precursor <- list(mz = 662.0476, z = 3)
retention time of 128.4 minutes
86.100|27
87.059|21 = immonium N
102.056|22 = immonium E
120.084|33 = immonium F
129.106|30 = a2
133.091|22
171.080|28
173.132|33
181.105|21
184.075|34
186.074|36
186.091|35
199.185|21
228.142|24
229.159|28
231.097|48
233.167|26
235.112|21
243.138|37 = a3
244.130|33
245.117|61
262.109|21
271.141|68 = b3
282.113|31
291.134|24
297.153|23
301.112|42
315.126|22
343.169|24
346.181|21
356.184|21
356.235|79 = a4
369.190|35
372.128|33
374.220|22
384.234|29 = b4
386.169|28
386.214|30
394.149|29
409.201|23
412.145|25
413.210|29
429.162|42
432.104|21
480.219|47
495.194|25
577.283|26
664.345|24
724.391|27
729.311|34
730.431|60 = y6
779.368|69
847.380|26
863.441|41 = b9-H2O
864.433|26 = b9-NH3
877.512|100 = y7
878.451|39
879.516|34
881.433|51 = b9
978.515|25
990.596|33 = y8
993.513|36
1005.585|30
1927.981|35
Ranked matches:
1. VGNIPPDSTLIFEVELLK, probability 90%
Error: +14.2 ppm | Order not fixed by the main ion series: V1-N3, P5-T9, E13-K18

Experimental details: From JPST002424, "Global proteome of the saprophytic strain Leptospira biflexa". Protein cleavage by trypsin. What were the spectra measured on? Q Exactive.